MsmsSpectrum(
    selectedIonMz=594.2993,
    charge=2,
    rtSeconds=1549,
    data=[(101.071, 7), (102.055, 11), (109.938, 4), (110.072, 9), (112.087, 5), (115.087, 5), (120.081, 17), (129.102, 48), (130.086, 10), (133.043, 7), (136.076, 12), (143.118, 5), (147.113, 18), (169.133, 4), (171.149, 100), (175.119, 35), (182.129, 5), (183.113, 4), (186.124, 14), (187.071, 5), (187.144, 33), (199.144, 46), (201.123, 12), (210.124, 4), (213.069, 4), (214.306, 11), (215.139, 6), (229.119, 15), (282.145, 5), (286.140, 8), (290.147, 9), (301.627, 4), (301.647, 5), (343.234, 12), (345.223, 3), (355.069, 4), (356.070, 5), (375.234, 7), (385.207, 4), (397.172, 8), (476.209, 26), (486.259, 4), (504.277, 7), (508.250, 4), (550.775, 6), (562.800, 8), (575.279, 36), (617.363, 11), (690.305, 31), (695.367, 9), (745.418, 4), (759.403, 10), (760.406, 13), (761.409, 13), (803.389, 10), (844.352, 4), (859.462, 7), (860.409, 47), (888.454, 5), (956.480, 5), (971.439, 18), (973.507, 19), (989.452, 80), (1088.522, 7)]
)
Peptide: VVEGLDVGEDR (prob. 99%)
Modified residues: none; Formula: C49H82N14O20; Calculated monoisotopic mass: 1186.5830 Da; Precursor mass error: +0.9 ppm; Share of listed intensity explained: 55%; Backbone bonds with an ion: 9 of 10; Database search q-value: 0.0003; Measured neutral mass: 1186.584 Da; Order not shown by the fragments: G8-E9
Identified fragments: 102.06 = Imm-E, 112.09 = Imm-R-NH3, 171.15 = a2, 175.12 = y1, 187.07 = int. EG, 199.14 = b2, 201.12 = int. VE-CO, 229.12 = int. VE, 286.14 = int. VEG, 290.15 = y2, 385.21 = b4, 476.21 = y4, 575.28 = y5, 690.31 = y6, 803.39 = y7, 860.41 = y8, 971.44 = y9-H2O, 989.45 = y9, 1088.52 = y10

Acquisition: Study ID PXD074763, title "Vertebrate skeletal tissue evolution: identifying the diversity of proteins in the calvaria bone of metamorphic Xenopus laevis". Sample origin: Xenopus laevis. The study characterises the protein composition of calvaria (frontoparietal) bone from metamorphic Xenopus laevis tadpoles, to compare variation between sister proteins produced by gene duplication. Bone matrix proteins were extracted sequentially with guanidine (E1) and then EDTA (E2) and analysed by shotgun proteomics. Sample conditions: material: calvaria bone (frontoparietal); time: stage NF60 (metamorphic tadpole). The protein sample was treated with trypsin for digestion. Which instrument and fragmentation? Q Exactive HF-X and HCD.